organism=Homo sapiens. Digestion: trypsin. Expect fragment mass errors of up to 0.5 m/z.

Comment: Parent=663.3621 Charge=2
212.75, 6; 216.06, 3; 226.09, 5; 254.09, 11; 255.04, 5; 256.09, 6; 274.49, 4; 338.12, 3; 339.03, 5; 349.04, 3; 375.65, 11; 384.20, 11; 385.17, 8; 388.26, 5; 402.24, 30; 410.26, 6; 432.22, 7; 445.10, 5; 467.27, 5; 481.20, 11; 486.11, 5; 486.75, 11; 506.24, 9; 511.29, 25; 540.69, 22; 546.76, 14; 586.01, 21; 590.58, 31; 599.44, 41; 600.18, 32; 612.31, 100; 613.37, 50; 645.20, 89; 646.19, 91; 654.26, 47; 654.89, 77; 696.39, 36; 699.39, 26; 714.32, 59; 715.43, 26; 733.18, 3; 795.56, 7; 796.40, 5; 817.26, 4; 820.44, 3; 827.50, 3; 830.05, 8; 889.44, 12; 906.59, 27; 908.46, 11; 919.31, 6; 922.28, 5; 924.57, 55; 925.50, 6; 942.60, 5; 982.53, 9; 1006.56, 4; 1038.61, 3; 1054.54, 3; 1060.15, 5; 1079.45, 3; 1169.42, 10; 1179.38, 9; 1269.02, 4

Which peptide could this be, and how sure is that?
RPATADSPKPSAK, very high, 98%

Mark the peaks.
402.24 [y4], 714.32 [y7 +SPK], 254.09 [b2 +RP], 612.31 [b6], 699.39 [b7 +S], 796.40 [b8 +P], 924.57 [b9 +K], 511.29 [b10²⁺ +P], 590.58 [b12²⁺ +SA], 384.20 [y4-H2O], 1054.54 [y11-H2O], 906.59 [b9-H2O], 226.09 [a2], 654.26 [p-H2O²⁺], 613.37 [b6 M+1], 715.43 [y7 M+1], 925.50 [b9 M+1]

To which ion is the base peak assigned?
The ion observed at m/z 612.31 is b6. It represents the first 6 residues (RPATAD), charge 1+.